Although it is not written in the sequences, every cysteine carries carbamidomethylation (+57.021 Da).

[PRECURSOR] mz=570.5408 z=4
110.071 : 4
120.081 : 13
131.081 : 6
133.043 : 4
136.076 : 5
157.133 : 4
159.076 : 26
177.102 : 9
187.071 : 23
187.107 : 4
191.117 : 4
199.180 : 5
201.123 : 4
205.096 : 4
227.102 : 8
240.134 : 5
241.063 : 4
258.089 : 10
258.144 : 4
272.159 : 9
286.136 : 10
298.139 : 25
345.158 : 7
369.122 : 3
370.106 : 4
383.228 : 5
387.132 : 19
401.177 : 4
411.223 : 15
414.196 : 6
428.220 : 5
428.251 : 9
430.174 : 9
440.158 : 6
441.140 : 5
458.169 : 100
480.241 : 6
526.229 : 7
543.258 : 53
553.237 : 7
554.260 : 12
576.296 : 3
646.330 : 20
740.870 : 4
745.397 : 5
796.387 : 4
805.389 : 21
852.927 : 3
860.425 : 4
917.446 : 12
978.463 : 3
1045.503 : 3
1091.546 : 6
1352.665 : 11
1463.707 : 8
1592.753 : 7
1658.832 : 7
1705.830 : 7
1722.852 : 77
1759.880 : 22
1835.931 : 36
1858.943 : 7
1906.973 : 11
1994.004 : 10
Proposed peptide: DAVSALLEQHGLQGDVAFGHSK 0.99
PTMs: none
Formula: C99H155N29O33
Monoisotopic mass: 2278.1342 Da
Share of listed intensity explained: 47%
Bonds covered: 15 of 21
Species: Mus musculus
Observed mass: 2278.134 Da
Stretches of unproven order: D1-A2, H10-L12, G19-K22
Marked peaks:
ion	m/z
immonium H	110.071
immonium F	120.081
a2	159.076
y3-H2O++	177.102
b2	187.071
internal VS	187.107
internal FG	205.096
a3	258.144
internal SAL	272.159
b3	286.136
internal LQGD	414.196
y4	428.220
y6	646.330
y14++	740.870
y7	745.397
y15-H2O++	796.387
y15++	805.389
b17++	852.927
y8	860.425
y9	917.446
y10	1045.503
y13	1352.665
y14-NH3	1463.707
y15-NH3	1592.753
y16-NH3	1705.830
y16	1722.852
y17	1835.931
y18	1906.973
y19	1994.004

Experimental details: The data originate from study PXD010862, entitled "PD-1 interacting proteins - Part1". Sample species: Mus musculus. Sample conditions: material: CD4+ effector T cells; extract: Strep-Tactin affinity purification of PD-1 complexes. Protease used: trypsin. Instrument | Orbitrap Fusion Lumos. Processing: isotope clusters collapsed and converted to charge 1; other peaks left as measured.